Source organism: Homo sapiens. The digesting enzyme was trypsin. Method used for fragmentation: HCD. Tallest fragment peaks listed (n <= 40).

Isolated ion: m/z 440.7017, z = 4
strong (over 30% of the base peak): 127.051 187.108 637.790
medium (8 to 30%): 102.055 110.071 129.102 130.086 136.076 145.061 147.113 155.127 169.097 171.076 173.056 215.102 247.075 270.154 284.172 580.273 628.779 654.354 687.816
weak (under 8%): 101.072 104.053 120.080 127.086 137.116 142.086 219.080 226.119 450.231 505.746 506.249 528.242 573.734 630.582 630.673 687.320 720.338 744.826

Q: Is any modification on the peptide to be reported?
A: Yes (deamidation on N6).

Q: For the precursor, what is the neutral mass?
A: Take the m/z, subtract 1.00728, multiply what remains by 4, and you get 1758.778 Da.

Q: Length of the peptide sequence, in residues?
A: The peptide has 15 residues.

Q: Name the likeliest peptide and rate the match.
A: GDVDVN(+0.98)MEDKKDEHK (confidence 99%)

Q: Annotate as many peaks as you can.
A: y1+ +K 147.11, y2+ +H 284.17, y4+ +DE 528.24, y7++ +DKK 450.23, y9++ +ME 580.27, y10++ +N(+0.98) 637.79, y11++ +V 687.32, y12++ +D 744.83, b2+ +GD 173.06, y1-H2O+ 129.10, y1-NH3+ 130.09, y8-H2O++ 505.75, y10-H2O++ 628.78, a2+ 145.06, imm(E) 102.06, imm(M) 104.05, imm(H) 110.07, y8-H2O++ isotope 506.25, y11++ isotope 687.82

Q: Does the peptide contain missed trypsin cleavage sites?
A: Yes, 2; the enzyme did not cut after K10 and K11.